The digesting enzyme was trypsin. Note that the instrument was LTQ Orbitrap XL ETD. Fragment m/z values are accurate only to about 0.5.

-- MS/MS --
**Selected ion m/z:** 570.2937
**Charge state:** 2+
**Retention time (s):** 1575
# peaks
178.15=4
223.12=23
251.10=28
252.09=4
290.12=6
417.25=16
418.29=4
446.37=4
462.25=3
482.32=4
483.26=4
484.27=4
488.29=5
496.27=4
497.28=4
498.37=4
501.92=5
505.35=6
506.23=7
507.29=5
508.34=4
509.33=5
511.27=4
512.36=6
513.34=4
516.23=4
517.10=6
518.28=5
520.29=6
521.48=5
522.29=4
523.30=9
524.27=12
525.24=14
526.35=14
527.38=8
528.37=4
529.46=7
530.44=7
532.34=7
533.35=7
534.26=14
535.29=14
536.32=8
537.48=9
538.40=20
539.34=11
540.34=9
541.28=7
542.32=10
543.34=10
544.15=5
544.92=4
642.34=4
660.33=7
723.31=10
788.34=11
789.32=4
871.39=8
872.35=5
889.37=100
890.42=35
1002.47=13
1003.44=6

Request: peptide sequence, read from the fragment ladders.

The precursor, m/z 570.2937 with charge state 2+, has neutral mass 1138.573 Da.

y series, C-terminal residue first, counted from water plus a proton (19.018):
y(n) 417.25: +398.23 = an open gap
y(n) 532.34: +115.09 = D
y(n) 660.33: +127.99 = K/Q
y(n) 788.34: +128.01 = K/Q
y(n) 889.37: +101.03 = T
y(n) 1002.47: +113.10 = L/I
From the end of the y ladder to the whole peptide (MH+): 137.11 = H

Reading from the N-terminal end, the b series starts at a proton (1.007):
b2 251.10: +250.09 = a gap (could be H + L/I, or S + Y, in either order)
b(n) 723.31: +472.21 = an open gap
Last b ion to whole peptide (MH+, less water): 398.26 = an open gap

Result: HLT(K/Q)(K/Q)D{398.23}, incomplete where a mass is shown. Any L could be I.

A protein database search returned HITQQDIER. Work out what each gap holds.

Gap 398.23 -> IER (398.228)
The whole peptide comes to 1138.573 Da, against 1138.573 measured.

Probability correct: 0.99
Annotated peaks: 889.37: y7; 890.42: y7 isotope; 251.10: b2; 223.12: a2; 417.25: y3; 1002.47: y8; 788.34: y6; 723.31: b6; 871.39: y7-H2O; 532.34: y4; 660.33: y5; 1003.44: y8 isotope; 418.29: y3 isotope; 789.32: y6 isotope; 642.34: y5-H2O; 462.25: b4-H2O